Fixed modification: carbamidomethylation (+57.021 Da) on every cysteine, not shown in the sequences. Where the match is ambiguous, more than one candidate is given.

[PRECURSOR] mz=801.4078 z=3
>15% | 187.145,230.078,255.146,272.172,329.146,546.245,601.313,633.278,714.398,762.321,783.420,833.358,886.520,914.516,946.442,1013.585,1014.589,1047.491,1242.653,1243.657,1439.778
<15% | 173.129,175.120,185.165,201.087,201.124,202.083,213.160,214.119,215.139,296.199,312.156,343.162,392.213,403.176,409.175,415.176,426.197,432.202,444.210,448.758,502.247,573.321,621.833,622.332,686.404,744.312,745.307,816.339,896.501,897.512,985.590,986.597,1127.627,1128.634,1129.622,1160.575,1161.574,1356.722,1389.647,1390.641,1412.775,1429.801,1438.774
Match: MRDVVLSIVNDLTIAESNCPR
Confidence: confident
Elemental formula: C100H172N30O34S2
Calculated monoisotopic mass: 2401.2094 Da
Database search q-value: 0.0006
Taxon: Homo sapiens
Labelled peaks: 175.12 (y1 +R) | 272.17 (y2 +P) | 432.20 (y3 +C) | 546.25 (y4 +N) | 633.28 (y5 +S) | 762.32 (y6 +E) | 833.36 (y7 +A) | 946.44 (y8 +I) | 1047.49 (y9 +T) | 1160.58 (y10 +L) | 1389.65 (y12 +ND) | 403.18 (b3 +MRD) | 502.25 (b4 +V) | 601.31 (b5 +V) | 714.40 (b6 +L) | 914.52 (b8 +SI) | 1013.59 (b9 +V) | 1127.63 (b10 +N) | 1242.65 (b11 +D) | 621.83 (b11 2+) | 255.15 (y2-NH3) | 415.18 (y3-NH3) | 744.31 (y6-H2O) | 816.34 (y7-NH3) | 783.42 (b7-H2O) | 392.21 (b7-H2O 2+) | 896.50 (b8-H2O) | 448.76 (b8-H2O 2+) | 1438.77 (b13-H2O) | 573.32 (a5) | 686.40 (a6) | 886.52 (a8) | 985.59 (a9) | 173.13 (internal LS-CO) | 185.17 (internal VL-CO) | 187.15 (internal LT-CO) | 201.09 (internal AE) | 201.12 (internal LS) | 202.08 (internal SN) | 213.16 (internal VL) | 214.12 (internal VN) | 215.14 (internal LT) | 230.08 (internal ND) | 329.15 (internal VND) | 343.16 (internal NDL) | 444.21 (internal NDLT) | 622.33 (b11 2+ M+1) | 897.51 (b8-H2O M+1) | 986.60 (a9 M+1) | 1014.59 (b9 M+1) | 1128.63 (b10 M+1) | 1161.57 (y10 M+1) | 1243.66 (b11 M+1) | 1390.64 (y12 M+1)

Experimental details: The biological material was derived from Homo sapiens. Label-free proteomics profiled prostate tissues from prostate cancer patients across five Gleason-based grades relative to benign prostatic hyperplasia to find proteins that separate low and high grade disease. This deposit contains only the five benign prostatic hyperplasia tissues. The sample: material: prostate tissue; clinical group: benign prostatic hyperplasia. Proteolytic enzyme: trypsin. Data were collected with HCD fragmentation on Q Exactive.